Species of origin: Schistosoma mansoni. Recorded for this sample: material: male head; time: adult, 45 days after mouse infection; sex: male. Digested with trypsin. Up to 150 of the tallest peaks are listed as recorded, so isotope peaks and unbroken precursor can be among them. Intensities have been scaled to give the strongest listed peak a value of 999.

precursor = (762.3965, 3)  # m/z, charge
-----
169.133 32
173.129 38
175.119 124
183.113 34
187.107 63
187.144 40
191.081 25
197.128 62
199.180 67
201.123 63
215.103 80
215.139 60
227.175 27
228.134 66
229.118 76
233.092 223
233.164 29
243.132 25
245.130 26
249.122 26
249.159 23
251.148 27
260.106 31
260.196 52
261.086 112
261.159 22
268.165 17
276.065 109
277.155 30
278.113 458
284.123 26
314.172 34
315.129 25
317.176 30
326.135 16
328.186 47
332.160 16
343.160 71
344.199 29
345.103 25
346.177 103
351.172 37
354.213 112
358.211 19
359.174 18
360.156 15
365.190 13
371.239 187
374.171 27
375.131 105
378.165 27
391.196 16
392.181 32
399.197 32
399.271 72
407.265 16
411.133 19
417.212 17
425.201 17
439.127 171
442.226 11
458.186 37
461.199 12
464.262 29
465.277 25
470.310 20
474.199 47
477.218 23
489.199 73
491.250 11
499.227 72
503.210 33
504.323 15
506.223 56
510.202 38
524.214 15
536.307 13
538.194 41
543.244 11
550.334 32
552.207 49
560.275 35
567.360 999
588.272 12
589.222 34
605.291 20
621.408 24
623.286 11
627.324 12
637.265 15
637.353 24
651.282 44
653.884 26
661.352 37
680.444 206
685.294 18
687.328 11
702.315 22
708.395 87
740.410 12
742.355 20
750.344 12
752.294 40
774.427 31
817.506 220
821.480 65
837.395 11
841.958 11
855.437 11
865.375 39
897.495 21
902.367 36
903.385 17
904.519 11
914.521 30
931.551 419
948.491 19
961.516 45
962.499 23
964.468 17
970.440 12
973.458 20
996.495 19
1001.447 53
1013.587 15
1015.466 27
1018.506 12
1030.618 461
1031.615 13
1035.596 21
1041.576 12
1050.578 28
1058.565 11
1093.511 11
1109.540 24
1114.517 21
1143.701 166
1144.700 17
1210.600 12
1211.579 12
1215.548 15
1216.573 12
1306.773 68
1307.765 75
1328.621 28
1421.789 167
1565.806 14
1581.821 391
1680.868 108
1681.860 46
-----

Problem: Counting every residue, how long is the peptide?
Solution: It contains 19 residues.

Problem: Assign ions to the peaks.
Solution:
mz,ion
567.360,y5
1030.618,y9
278.113,b2
931.551,y8
1581.821,y13
817.506,y7
680.444,y6
371.239,y3
439.127,int. C[Carbamidomethyl]DY
1421.789,y12
1143.701,y10
175.119,y1
261.086,b2-NH3
354.213,y3-NH3
276.065,int. C[Carbamidomethyl]D
1680.868,y14
375.131,int. VC[Carbamidomethyl]D
215.103,int. DV
229.118,int. ID
1307.765,y11 M+1
489.199,b4-NH3
343.160,int. NID
1306.773,y11
228.134,int. NI
201.123,int. ID-CO
187.107,int. DV-CO
197.128,int. PV
506.223,b4
474.199,int. DVVC[Carbamidomethyl]
328.186,int. IDV
1681.860,y14 M+1
538.194,int. VC[Carbamidomethyl]DY
314.172,int. DVV
392.181,int. DYI
169.133,int. PV-CO
550.334,y5-NH3
260.106,b2-H2O
277.155,int. YI
914.521,y8-NH3
464.262,int. IVNH
374.171,b3-NH3
251.148,int. HI
653.884,y11 2+
249.159,int. YI-CO
470.310,y4
605.291,b5
359.174,int. VVC[Carbamidomethyl]
1144.700,y10 M+1
391.196,b3
407.265,int. IPVP
1013.587,y9-NH3
1031.615,y9 M+1
588.272,b5-NH3
687.328,b6-NH3
442.226,int. NIDV
491.250,int. DYIV

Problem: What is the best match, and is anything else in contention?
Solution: YNIDVVC[Carbamidomethyl]DYIVNHIPVPVR
Estimated confidence: near certain

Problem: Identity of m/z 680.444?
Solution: The peak at m/z 680.444 comes from y6, that is, the last 6 residues (IPVPVR), charge 1+.

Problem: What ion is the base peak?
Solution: At m/z 567.360 the ion is y5, which denotes the last 5 residues (PVPVR), charge 1+.